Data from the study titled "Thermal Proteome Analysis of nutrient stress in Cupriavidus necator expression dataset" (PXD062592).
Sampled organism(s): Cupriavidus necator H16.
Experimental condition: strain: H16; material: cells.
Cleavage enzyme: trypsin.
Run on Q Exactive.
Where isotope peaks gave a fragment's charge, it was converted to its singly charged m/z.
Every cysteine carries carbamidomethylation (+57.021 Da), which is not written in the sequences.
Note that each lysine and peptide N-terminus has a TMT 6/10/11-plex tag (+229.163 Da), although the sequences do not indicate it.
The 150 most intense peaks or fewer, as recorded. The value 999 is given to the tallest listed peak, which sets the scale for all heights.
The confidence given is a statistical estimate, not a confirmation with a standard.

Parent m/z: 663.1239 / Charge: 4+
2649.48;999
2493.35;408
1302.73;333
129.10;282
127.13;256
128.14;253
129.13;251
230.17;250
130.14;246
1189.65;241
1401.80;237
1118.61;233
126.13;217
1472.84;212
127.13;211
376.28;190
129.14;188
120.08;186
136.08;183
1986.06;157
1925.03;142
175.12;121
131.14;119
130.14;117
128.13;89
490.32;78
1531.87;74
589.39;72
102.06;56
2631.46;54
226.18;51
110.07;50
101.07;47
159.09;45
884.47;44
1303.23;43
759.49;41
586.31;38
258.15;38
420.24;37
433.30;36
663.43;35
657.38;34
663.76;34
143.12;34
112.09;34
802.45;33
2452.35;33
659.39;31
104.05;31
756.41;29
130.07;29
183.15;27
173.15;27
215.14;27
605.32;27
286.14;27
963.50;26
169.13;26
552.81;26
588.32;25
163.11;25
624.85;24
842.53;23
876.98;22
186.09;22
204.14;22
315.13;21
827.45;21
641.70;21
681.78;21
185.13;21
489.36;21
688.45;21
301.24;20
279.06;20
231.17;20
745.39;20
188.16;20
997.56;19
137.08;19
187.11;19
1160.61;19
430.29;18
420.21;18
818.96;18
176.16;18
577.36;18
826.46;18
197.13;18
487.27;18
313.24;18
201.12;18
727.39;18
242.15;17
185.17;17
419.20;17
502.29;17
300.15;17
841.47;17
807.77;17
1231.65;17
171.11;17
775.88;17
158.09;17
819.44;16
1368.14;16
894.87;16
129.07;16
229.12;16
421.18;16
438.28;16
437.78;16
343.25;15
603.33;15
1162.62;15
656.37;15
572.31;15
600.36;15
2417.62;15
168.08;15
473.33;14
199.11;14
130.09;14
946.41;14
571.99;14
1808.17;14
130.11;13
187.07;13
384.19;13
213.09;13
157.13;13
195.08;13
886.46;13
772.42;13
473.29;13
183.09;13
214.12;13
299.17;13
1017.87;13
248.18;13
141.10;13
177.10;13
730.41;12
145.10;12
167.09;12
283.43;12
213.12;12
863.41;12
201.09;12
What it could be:
  GKTEEDALVAYLQGLGTNRR, good
Mods: only the fixed ones
Calculated monoisotopic mass: 2648.4652 Da
Error: +0.5 ppm
Backbone bonds with an ion: 9 of 19
Species: Cupriavidus necator
Observed mass: 2648.466 Da
Residues the ladder does not order: G1-E4, Y11-L15, G16-R19
Peaks accounted for:
101.07	immonium Q
102.06	immonium E
112.09	immonium R-NH3
126.13	reporter ion
127.13	reporter ion
127.13	reporter ion
128.13	reporter ion
128.14	reporter ion
129.13	reporter ion
129.14	reporter ion
130.14	reporter ion
130.14	reporter ion
131.14	reporter ion
136.08	immonium Y
137.08	immonium Y isotope
158.09	y1-NH3+
175.12	y1+
230.17	cleaved tag
231.17	cleaved tag isotope
299.17	int(LQG)
437.78	b4++
502.29	b5++
586.31	y5-NH3+
603.33	y5+
624.85	y11++
756.41	y7-NH3+
884.47	y8-NH3+
997.56	y9-NH3+
1118.61	b6+
1160.61	y10-NH3+
1189.65	b7+
1231.65	y11-NH3+
1302.73	b8+
1401.80	b9+
1472.84	b10+
1531.87	y14+
2649.48	prec+